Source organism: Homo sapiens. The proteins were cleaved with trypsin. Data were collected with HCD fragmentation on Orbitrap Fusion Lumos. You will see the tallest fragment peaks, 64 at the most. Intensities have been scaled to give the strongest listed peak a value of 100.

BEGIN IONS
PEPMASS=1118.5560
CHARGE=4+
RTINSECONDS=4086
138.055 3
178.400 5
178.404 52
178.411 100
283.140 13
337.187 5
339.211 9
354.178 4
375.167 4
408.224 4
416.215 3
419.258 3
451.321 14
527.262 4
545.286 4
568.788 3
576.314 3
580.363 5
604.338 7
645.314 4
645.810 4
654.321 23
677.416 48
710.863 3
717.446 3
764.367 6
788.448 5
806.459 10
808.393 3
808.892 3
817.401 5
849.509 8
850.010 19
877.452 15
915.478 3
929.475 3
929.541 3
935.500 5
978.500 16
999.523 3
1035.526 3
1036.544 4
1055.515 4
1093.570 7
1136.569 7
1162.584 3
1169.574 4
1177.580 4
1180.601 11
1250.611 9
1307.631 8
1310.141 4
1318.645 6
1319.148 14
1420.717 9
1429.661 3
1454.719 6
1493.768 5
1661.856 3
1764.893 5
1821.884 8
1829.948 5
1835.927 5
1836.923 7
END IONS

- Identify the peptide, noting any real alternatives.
  [TMTpro]-NGQC[Carbamidomethyl]LTGTNGISSGLAPGQPFPSSQGSLC[Carbamidomethyl]ISGTEEPEK[TMTpro], confident

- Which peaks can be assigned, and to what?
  {"283.140": "PGQ internal", "339.211": "y3++", "354.178": "APGQ internal", "375.167": "C[Carbamidomethyl]LT internal", "419.258": "b1+", "451.321": "y1+", "527.262": "PGQPF internal", "580.363": "y2+", "604.338": "b3+", "677.416": "y3+", "764.367": "b4+", "788.448": "y4-H2O+", "806.459": "y4+", "877.452": "b5+", "935.500": "y5+", "978.500": "b6+", "1035.526": "b7+", "1036.544": "y6+", "1055.515": "y17++", "1093.570": "y7+", "1136.569": "b8+", "1162.584": "y8-H2O+", "1177.580": "y19++", "1180.601": "y8+", "1250.611": "b9+", "1307.631": "b10+", "1310.141": "y22-NH3++", "1318.645": "y22++", "1319.148": "y22++ iso1", "1420.717": "b11+", "1764.893": "b15+", "1821.884": "y14-NH3+", "1835.927": "b16+", "1836.923": "b16+ iso1"}

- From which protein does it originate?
  Ankyrin repeat domain-containing protein 10 (ANKRD10, Q9NXR5), residues 299 to 336.

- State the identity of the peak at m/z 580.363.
  Assignment for m/z 580.363: y2+, i.e. the last 2 residues (EK), charge 1+.

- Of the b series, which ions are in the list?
  b1, b3, b4, b5, b6, b7, b8, b9, b10, b11, b15 and b16.